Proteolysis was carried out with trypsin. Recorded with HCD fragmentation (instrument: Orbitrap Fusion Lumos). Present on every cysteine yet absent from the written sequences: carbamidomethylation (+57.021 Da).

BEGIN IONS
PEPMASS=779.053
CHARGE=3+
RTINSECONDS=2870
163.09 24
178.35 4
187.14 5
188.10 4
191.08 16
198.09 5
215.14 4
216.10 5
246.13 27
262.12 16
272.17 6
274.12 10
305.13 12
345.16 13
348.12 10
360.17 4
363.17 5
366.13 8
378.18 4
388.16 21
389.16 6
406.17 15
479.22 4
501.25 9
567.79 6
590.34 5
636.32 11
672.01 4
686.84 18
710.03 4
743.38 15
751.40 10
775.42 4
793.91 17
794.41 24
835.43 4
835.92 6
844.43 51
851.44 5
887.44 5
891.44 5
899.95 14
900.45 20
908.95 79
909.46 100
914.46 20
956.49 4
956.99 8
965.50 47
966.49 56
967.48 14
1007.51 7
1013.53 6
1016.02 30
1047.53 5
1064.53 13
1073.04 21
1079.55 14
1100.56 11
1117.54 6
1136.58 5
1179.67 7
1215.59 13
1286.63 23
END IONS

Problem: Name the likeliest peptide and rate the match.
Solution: [Carbamyl]-FNTLETTLTHSSGPASYGRPR
Probability: 90%

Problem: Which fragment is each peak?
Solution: 909.46 is y_17++ M+1, 908.95 is y_17++, 844.43 is y_16++, 965.50 is y_18++, 1016.02 is y_19++, 163.09 is a_1, 794.41 is y_15++ M+1, 1073.04 is y_20++, 388.16 is b_3-H2O, 900.45 is y_17-NH3++, 686.84 is y_13++, 793.91 is y_15++, 191.08 is b_1, 406.17 is b_3, 743.38 is y_14++, 899.95 is y_17-H2O++, 1064.53 is b_9, 305.13 is b_2, 636.32 is y_12++, 501.25 is b_4-H2O, 956.99 is y_18-NH3++, 1007.51 is y_19-NH3++, 835.92 is y_16-NH3++, 272.17 is y_2, 567.79 is y_11++, 1117.54 is y_11-NH3, 216.10 is int(NT), 198.09 is int(NT-H2O), 1047.53 is y_10, 187.14 is int(TL-CO), 835.43 is y_16-H2O++, 378.18 is a_3, 188.10 is int(NT-CO), 215.14 is int(TL), 956.49 is y_18-H2O++

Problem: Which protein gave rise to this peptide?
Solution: 12S seed storage protein CRA1 (CRA1, P15455), residues 448 to 468; the same sequence is also encoded elsewhere (other genes: 3).

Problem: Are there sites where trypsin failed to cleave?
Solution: None present.

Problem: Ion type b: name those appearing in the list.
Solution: b1, b2, b3 and b9.